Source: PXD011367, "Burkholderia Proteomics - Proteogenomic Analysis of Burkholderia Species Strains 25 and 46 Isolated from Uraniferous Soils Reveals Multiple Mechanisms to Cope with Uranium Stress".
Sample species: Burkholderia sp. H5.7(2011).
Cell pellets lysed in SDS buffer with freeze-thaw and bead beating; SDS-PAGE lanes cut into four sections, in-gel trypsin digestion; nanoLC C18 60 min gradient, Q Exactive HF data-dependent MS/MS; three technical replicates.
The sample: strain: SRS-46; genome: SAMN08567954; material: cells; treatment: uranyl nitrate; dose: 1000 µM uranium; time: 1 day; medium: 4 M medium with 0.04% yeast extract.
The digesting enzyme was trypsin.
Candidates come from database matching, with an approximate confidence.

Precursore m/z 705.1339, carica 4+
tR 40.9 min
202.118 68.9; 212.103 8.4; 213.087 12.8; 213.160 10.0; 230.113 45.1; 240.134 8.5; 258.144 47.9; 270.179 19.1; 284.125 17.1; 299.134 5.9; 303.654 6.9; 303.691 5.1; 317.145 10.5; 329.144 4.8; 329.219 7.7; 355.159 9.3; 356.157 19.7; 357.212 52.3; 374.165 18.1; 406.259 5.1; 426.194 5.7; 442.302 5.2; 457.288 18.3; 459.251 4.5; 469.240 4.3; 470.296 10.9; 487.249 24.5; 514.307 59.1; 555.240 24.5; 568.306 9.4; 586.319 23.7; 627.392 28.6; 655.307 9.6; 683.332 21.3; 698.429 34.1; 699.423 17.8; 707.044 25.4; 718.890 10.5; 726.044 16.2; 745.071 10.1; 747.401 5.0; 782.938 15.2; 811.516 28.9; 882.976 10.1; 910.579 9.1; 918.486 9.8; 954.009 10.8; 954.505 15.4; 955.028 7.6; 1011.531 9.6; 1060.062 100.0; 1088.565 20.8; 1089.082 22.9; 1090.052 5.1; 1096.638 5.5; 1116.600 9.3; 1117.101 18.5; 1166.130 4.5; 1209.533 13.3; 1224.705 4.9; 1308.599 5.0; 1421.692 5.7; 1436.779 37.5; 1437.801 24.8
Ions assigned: 1060.062 = y21++, 202.118 = a2+, 514.307 = y5+, 357.212 = SGIV internal, 258.144 = EK internal, 230.113 = b2+, 1436.779 = y14+, 698.429 = y7+, 811.516 = y8+, 627.392 = y6+, 707.044 = y21+++, 555.240 = PDAAAE internal, 487.249 = b5+, 586.319 = b6+, 356.157 = b4-H2O+, 270.179 = GIV internal, 1117.101 = y22++ isotope, 457.288 = y4+, 374.165 = b4+, 284.125 = PDA internal, 954.505 = y19++ isotope, 782.938 = y15++, 213.087 = PD internal, 954.009 = y19++, 718.890 = y14++, 317.145 = b3+, 882.976 = y17++, 213.160 = IV internal, 1011.531 = y20++, 568.306 = b6-H2O+, 1116.600 = y22++, 355.159 = PDAA internal, 910.579 = y9+, 240.134 = EK-H2O internal, 212.103 = b2-H2O+, 299.134 = b3-H2O+, 426.194 = PDAAA internal, 1096.638 = y11+, 406.259 = y8++, 1224.705 = y12+, 329.144 = DAAA internal, 459.251 = a5+, 1166.130 = y23++, 469.240 = b5-H2O+
Putative IDs:
* (+57.02)-TASGIVIPDAAAEKPDQGEVLAIGPGKR (about even, 60%)